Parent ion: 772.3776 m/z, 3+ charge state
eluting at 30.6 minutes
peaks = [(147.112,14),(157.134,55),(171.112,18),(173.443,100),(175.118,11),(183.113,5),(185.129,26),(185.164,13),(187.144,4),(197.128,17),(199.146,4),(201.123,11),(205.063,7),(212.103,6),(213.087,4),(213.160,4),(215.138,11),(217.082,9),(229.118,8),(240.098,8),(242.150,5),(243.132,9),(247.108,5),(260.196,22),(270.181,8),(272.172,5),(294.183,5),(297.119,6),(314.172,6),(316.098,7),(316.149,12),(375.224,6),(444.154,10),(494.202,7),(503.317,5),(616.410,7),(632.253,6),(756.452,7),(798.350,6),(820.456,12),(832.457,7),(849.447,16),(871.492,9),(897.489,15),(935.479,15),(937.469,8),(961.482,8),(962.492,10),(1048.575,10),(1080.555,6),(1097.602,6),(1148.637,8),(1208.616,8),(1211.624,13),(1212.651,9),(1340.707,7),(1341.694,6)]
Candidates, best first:
  AIEQGM[+15.9949]SEIEYLDGM[+15.9949]IKDIK (confidence 99%)
Formula: C99H163N23O36S2 | Monoisotopic mass: 2314.1073 Da | Explained intensity: 29% | Protein: Methionine--tRNA ligase (metG, Q181D9) | Residues: 61-80 | Observed mass: 2314.111 Da | Residues the ladder does not order: A1-I2, Q4-E10, G14-M15
Peak assignments:
- y1, 147.112
- a2, 157.134
- b2, 185.129
- y2, 260.196
- b3, 314.172
- y3, 375.224
- y4, 503.317
- y5, 616.410
- y7, 820.456
- y8, 935.479
- y9, 1048.575
- y10, 1211.624

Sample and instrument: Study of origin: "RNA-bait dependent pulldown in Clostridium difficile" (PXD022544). Material from Clostridioides difficile 630 was analysed. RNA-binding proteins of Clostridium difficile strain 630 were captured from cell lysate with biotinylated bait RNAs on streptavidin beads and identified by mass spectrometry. Recorded for this sample: strain: 630; material: cell lysate; extract: RNA-bait pull-down eluate (streptavidin beads). Cleavage enzyme: trypsin. The spectra come from Orbitrap Fusion, and fragmentation was by HCD.